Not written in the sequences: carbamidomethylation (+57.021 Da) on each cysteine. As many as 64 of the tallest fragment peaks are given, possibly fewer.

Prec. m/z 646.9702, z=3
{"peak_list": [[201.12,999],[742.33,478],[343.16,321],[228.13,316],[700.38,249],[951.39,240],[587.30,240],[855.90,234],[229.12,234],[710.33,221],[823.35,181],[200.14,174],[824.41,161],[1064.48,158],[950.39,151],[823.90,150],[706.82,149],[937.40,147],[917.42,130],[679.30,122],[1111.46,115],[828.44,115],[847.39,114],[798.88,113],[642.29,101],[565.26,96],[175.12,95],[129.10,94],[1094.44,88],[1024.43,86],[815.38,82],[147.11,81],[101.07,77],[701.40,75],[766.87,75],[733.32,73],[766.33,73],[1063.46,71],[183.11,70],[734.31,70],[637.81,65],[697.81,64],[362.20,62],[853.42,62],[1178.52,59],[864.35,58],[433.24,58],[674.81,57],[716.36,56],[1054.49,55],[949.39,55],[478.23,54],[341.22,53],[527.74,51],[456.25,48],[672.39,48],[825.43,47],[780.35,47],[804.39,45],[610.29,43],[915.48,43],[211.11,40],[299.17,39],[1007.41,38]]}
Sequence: MRDLALQSSNGSNSSSER 0.99
Modifications: none; Theoretical neutral mass: 1937.8861 Da; Precursor mass error: +1.4 ppm; Explained intensity: 23%; Cleavages seen: 11 of 17; Source protein: Flagellin B (flaB, P0C6C4); Taxon: Vibrio cholerae; Measured neutral mass: 1937.889 Da
What each peak is:
mz,ion
101.07,immonium Q
175.12,y1
478.23,y4
565.26,y5
587.30,b5
672.39,a6
679.30,y6
700.38,b6
766.33,y7
823.35,y8
828.44,b7
915.48,b8
937.40,y9
1024.43,y10
1094.44,y11-17
1111.46,y11

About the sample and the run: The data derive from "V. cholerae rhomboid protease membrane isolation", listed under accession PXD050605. Sample from Vibrio cholerae O1 biovar El Tor str. N16961. Cells lysed by French Press, membranes pelleted by ultracentrifugation, SDS-PAGE gel cut into 10 bands, in-gel trypsin digestion, nanoLC-MS/MS on Orbitrap Fusion Lumos, data-dependent acquisition. Sample details: strain: N16961; material: membrane fraction; fraction: gel band 10. Digestion protease: trypsin. Spectra from Orbitrap Fusion Lumos.